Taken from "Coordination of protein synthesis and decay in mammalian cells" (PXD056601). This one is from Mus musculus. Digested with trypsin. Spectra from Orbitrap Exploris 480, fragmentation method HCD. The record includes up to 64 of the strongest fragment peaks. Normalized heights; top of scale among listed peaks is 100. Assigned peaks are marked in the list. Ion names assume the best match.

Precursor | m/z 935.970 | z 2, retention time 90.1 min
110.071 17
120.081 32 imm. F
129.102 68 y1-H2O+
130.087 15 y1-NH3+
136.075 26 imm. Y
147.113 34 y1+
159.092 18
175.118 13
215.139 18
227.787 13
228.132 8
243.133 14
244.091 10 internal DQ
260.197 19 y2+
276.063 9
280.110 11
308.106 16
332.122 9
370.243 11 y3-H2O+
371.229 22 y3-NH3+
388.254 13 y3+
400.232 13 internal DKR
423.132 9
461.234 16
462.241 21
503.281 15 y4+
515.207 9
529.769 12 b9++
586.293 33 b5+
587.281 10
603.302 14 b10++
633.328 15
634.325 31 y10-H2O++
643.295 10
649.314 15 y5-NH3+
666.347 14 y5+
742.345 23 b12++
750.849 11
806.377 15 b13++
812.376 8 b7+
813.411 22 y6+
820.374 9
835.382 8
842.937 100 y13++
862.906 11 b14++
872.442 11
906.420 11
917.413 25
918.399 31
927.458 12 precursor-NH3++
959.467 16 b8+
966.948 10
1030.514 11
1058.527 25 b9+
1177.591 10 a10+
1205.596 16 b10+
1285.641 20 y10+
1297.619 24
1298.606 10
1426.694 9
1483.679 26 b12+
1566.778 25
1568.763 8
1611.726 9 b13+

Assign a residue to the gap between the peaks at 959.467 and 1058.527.
A gap of 99.060 fits valine (V), residue mass 99.068.

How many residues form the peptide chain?
Its length is 15 residues.

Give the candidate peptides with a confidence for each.
ADKRDPEFVFYDQLK
ID confidence: secure

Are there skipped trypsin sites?
Cleavage was missed after K3 and R4, for a total of 2.

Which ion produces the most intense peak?
Ion: y13++. m/z: 842.937. Corresponds to the last 13 residues (KRDPEFVFYDQLK), charge 2+.

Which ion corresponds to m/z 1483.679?
mz=1483.679; ion=b12+; description=the first 12 residues (ADKRDPEFVFYD), charge 1+